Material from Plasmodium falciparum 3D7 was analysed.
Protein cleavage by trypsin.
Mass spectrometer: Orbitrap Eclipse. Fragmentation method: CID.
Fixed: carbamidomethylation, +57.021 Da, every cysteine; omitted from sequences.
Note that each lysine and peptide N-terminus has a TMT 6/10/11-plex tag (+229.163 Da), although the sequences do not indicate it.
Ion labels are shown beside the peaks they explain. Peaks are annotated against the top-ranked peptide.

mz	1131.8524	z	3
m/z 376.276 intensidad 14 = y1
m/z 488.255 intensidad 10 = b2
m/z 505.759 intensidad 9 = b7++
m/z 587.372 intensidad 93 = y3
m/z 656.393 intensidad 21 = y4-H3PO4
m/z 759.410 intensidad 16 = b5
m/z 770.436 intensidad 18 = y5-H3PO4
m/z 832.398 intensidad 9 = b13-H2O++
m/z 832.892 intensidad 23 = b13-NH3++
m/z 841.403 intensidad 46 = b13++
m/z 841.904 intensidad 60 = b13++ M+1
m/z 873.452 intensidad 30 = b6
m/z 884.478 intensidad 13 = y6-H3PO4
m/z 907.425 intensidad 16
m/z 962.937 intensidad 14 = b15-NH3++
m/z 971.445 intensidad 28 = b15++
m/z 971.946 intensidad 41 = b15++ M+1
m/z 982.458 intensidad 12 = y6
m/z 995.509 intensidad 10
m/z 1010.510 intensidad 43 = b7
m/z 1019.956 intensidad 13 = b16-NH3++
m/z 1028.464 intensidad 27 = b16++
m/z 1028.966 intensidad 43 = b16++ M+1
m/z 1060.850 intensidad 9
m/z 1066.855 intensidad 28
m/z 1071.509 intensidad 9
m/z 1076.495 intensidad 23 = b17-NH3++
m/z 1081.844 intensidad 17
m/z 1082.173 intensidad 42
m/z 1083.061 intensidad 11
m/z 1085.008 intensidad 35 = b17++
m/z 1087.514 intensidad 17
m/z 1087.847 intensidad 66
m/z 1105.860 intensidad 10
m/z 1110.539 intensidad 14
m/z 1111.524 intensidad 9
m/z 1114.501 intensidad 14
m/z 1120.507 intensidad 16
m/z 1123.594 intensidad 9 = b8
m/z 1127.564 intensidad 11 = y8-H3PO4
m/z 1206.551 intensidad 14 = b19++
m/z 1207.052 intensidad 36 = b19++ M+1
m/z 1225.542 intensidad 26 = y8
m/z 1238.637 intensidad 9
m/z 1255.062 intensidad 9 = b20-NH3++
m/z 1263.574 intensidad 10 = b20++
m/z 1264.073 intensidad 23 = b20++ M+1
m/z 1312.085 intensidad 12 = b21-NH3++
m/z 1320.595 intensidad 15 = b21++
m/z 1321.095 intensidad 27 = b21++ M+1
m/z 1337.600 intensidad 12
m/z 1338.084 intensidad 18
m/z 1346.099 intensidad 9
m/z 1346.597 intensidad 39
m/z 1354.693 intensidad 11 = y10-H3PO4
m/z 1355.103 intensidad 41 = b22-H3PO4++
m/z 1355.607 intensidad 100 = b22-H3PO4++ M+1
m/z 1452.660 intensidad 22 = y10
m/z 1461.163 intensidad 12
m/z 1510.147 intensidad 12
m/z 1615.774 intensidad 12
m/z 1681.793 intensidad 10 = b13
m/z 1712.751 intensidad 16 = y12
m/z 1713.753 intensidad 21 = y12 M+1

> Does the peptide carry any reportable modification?
Yes. Present: phosphorylation on S22.

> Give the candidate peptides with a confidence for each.
EEGTINHINNNTDMENINENNS(+79.97)PNK (prob. 99%)